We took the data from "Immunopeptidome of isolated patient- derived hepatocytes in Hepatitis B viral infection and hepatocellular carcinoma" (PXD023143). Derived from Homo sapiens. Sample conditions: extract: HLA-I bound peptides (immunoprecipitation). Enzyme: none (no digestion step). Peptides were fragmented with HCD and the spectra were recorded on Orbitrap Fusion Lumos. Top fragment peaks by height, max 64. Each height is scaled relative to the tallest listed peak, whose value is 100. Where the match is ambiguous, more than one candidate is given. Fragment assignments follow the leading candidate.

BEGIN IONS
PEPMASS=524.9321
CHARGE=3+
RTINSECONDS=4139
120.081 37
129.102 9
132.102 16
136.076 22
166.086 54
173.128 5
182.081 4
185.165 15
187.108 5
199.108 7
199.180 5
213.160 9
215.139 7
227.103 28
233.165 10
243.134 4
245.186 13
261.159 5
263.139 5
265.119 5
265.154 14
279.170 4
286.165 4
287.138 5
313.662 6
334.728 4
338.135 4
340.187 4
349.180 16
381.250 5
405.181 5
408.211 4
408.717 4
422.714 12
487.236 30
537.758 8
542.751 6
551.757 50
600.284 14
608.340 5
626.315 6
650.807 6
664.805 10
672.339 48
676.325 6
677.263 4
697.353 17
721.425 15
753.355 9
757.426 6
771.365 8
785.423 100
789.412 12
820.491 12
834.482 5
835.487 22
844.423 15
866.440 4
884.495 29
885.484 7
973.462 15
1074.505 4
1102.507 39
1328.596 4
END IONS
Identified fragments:
ion	m/z
immonium F	120.081
y1	132.102
y2	245.186
b6++	313.662
internal-PEL	340.187
b7++	349.180
b4	408.211
b8++	422.714
b9++	487.236
b10-H2O++	542.751
b10++	551.757
b11++	600.284
b6	626.315
b12++	664.805
b7	697.353
b8	844.423
b9	973.462
a10	1074.505
b10	1102.507
b12	1328.596
Possible sequences:
#1 RGGHFAAFEEPELL (prob. 0.99)
Calculated monoisotopic mass: 1571.7732 Da | Matched intensity: 36% | Bonds covered: 9 of 13 | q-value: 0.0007